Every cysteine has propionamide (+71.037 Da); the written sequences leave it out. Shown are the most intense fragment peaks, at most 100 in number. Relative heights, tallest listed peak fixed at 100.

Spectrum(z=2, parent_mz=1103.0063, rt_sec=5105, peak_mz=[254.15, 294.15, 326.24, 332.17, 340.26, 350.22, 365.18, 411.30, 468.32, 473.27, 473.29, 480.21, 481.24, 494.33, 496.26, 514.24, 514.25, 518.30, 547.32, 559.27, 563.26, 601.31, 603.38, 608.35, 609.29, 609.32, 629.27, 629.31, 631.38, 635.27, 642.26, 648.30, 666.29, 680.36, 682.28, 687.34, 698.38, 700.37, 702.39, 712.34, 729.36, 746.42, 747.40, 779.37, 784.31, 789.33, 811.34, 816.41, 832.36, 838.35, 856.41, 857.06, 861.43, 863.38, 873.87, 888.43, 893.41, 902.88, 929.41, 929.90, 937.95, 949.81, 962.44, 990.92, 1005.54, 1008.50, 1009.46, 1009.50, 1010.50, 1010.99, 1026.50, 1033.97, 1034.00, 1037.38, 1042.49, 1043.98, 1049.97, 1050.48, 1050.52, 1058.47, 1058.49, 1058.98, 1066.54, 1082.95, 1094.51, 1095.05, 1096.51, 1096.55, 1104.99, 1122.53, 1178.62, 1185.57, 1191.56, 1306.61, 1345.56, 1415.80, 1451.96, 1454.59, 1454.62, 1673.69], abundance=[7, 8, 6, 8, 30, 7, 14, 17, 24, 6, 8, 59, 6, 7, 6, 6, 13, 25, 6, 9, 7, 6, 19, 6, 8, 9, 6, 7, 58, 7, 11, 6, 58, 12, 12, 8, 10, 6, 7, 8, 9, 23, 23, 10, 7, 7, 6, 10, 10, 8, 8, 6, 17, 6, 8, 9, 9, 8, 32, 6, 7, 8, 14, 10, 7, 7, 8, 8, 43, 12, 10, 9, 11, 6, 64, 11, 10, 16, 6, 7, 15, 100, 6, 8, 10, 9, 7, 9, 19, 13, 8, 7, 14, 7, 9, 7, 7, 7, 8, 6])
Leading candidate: no reliable match

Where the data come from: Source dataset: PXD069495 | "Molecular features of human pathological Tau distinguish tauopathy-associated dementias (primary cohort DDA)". This one is from Homo sapiens. Sample conditions: material: cerebral cortex; clinical group: chronic traumatic encephalopathy; extract: sarkosyl-insoluble fraction. The peptides come from proteins digested with trypsin. MS/MS acquired on timsTOF Pro.